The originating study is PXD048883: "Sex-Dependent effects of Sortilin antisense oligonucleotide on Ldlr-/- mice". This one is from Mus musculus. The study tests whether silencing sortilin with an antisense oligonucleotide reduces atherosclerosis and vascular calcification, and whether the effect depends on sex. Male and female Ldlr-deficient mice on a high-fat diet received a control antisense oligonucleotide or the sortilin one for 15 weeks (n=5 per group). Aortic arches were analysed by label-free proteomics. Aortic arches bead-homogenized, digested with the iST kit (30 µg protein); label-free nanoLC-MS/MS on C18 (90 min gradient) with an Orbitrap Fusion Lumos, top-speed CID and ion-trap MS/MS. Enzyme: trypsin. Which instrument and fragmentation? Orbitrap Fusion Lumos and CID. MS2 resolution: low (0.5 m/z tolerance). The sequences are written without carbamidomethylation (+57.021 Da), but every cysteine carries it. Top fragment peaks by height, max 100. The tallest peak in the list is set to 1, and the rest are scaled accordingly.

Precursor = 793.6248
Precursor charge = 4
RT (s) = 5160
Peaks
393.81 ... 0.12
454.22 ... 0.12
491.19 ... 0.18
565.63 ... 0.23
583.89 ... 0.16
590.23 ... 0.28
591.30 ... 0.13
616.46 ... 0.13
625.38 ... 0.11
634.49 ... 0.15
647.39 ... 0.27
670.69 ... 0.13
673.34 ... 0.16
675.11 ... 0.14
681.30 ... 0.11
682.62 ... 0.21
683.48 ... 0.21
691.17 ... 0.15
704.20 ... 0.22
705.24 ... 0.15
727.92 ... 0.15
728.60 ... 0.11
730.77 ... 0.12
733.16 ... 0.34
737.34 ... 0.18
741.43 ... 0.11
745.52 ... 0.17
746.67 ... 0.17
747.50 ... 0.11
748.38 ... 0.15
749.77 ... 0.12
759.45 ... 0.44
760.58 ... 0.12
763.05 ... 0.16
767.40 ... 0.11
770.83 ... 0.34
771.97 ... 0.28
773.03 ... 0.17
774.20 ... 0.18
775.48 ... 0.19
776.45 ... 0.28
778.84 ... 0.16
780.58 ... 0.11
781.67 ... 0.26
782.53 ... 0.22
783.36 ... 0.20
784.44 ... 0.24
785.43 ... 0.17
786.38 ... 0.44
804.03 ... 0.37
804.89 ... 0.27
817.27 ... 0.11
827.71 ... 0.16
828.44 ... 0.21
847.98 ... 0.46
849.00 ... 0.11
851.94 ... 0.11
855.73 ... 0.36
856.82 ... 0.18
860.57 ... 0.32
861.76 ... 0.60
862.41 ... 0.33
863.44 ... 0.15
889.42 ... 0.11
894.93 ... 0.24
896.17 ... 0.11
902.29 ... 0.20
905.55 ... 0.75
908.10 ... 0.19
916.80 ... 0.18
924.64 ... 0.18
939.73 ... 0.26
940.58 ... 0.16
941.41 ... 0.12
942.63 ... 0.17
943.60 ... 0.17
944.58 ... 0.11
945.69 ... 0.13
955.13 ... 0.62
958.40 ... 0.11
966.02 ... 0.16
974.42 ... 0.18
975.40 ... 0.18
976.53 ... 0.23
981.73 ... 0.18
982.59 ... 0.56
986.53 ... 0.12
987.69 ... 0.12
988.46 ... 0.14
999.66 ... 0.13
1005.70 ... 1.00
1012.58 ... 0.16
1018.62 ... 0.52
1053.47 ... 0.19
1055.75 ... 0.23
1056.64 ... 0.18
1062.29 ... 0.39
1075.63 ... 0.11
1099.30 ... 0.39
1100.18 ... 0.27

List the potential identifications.
VDEFVTGNLSFDQINQAFDLM[+15.9949]HSGDSIR (almost certain, 99%)

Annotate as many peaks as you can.
804.03 is y14^2 | 860.57 is y15^2 | 924.64 is y16^2 | 1099.30 is y19^2 | 733.16 is y19^3 | 770.83 is y20^3 | 861.76 is y23^3 | 491.19 is b4 | 590.23 is b5 | 691.17 is b6 | 748.38 is b7 | 862.41 is b8 | 1062.29 is b10 or b19-H2O^2 | 591.30 is b5 isotope | 863.44 is b8 isotope